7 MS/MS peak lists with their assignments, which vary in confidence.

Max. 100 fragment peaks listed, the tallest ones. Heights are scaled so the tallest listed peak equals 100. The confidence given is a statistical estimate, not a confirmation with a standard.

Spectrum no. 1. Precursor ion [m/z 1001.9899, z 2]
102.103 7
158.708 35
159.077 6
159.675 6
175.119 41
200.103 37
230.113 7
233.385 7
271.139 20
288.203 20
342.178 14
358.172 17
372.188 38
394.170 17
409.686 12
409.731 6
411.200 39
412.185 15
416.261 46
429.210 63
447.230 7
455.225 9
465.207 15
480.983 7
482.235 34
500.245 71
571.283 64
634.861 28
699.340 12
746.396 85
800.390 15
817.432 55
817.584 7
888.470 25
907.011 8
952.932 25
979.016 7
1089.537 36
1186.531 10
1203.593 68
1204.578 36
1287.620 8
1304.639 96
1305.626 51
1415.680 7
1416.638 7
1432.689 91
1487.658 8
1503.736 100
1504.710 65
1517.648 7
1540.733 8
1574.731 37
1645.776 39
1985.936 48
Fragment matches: 175.119 y1, 271.139 internal VNG, 288.203 y2, 571.283 b5, 699.340 b6, 1287.620 y11-17, 1304.639 y11, 1415.680 y12-17, 1432.689 y12, 1487.658 b13
Suggested sequence: DRELGQC[Carbamidomethyl]VNGDSRVELR (probable)
Mods: carbamidomethylation on C7
Monoisotopic mass: 2001.9650 Da
Matched intensity: 22%
Species: Homo sapiens

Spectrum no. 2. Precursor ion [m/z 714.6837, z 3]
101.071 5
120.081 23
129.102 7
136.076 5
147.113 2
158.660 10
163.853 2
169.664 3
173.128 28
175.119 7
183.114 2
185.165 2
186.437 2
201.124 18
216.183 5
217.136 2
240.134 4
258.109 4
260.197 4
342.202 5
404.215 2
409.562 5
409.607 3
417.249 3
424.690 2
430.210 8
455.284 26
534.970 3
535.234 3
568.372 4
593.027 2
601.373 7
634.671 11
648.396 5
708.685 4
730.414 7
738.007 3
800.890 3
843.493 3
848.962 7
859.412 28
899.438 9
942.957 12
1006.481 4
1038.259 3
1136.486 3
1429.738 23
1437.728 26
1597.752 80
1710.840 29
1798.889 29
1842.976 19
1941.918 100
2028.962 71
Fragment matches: 120.081 immonium F, 173.128 a2, 175.119 y1, 183.114 b2-18, 201.124 b2, 240.134 b3-18, 430.210 internal GSWV, 648.396 y5, 708.685 prec-18^3, 899.438 y16^2, 942.957 y17^2, 1006.481 y19-17^2, 1437.728 y13, 1597.752 y14, 1710.840 y15, 1941.918 y18, 2028.962 y19
Suggested sequence: LSGSSLC[Carbamidomethyl]SGSWVSADGFLRR (probable)
Mods: carbamidomethylation on C7
Monoisotopic mass: 2141.0324 Da
Matched intensity: 62%
Species: Homo sapiens

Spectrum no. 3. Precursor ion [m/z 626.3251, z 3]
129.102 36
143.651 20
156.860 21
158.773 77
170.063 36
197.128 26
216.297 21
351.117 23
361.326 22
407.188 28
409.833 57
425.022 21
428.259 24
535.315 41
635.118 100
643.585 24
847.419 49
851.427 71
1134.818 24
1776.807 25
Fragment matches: 129.102 b2^2, 197.128 y3^2
Suggested sequence: KKSGGFQSM[Oxidation]GLSYPVFK (uncertain)

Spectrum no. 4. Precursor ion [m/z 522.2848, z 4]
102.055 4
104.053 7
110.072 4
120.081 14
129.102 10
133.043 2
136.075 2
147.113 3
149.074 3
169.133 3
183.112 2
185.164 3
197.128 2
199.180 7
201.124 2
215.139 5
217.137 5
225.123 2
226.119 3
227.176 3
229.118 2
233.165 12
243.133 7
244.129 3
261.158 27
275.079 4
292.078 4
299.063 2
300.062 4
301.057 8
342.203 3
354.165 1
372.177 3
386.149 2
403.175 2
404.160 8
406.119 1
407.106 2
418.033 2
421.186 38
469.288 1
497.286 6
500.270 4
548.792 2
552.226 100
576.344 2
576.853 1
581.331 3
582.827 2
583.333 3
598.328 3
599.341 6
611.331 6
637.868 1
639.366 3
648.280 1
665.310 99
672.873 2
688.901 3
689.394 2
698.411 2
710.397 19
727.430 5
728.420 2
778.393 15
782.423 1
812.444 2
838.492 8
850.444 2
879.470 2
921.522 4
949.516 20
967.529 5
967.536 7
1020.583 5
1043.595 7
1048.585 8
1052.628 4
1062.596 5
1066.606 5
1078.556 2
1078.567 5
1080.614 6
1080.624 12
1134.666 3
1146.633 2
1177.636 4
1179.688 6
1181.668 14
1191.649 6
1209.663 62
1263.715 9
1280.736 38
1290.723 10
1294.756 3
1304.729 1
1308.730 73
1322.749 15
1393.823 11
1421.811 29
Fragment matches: 102.055 immonium E, 104.053 immonium M, 110.072 immonium H, 120.081 immonium F, 129.102 y1-18, 133.043 immonium C(cam), 147.113 y1, 199.180 internal LL-28, 201.124 internal EV-28, 215.139 internal EL-28, 225.123 internal EL-18, 227.176 internal LL, 229.118 internal EV, 233.165 a2, 243.133 internal EL, 244.129 y2-17, 261.158 b2, 275.079 internal C[Carbamidomethyl]N, 292.078 internal MC[Carbamidomethyl], 342.203 internal LEV, 354.165 internal ELE-18, 372.177 internal ELE, 403.175 y3-18, 404.160 y3-17, 406.119 internal MC[Carbamidomethyl]N, 421.186 y3, 469.288 a4, 497.286 b4, 500.270 internal KELE, 552.226 y4, 583.333 a5, 611.331 b5, 648.280 y5-17, 665.310 y5, 710.397 b6, 778.393 y6, 838.492 b7, 949.516 b8-18, 967.536 b8, 1052.628 a9, 1080.624 b9, 1181.668 a10, 1191.649 b10-18, 1209.663 b10, 1280.736 a11, 1290.723 b11-18, 1308.730 b11, 1393.823 a12, 1421.811 b12
Suggested sequence: FLVHNVKELEVLLMC[Carbamidomethyl]NK (secure)
Mods: carbamidomethylation on C15
Monoisotopic mass: 2085.1115 Da
Matched intensity: 80%
Species: Homo sapiens

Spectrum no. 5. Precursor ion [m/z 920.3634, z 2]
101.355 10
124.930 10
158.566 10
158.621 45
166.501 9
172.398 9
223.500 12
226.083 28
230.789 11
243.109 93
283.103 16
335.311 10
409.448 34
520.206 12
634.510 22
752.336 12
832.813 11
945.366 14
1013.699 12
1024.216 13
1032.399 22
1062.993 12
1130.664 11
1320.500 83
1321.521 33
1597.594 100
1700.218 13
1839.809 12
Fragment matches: 226.083 b2-17, 243.109 b2, 1597.594 y13
Suggested sequence: NQM[Oxidation]DTFADFDTM[Oxidation]TDR (uncertain)

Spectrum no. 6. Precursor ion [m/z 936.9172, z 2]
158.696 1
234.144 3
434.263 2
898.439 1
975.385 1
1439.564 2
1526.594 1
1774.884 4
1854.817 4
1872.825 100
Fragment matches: 234.144 y2, 434.263 y4, 898.439 y8, 975.385 b8, 1439.564 b12, 1526.594 b13, 1872.825 prec
Suggested sequence: GLC[Carbamidomethyl]RDEEDTSFESLSK (probable)
Mods: carbamidomethylation on C3
Monoisotopic mass: 1871.8207 Da
Matched intensity: 92%
Species: Homo sapiens

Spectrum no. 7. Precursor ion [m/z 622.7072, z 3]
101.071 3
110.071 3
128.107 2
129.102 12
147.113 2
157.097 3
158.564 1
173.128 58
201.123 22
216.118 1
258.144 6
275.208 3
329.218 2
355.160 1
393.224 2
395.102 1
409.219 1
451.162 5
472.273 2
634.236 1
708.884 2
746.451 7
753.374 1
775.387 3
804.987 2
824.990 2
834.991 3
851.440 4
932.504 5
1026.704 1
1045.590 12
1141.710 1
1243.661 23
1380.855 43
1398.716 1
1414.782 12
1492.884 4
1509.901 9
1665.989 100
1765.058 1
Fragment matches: 101.071 immonium Q, 129.102 y1-18, 147.113 y1, 173.128 a2, 201.123 b2, 258.144 internal SIG, 275.208 y2, 824.990 y14-17^2, 1665.989 y14
Suggested sequence: SIYIQSIGDILKFLKK (uncertain)

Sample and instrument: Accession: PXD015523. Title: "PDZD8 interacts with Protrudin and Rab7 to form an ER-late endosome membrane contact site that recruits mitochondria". The analysed material came from Homo sapiens. Protein cleavage by trypsin. Instrument: Q Exactive Plus. Charge deconvolution was applied to those fragments whose charge was readable.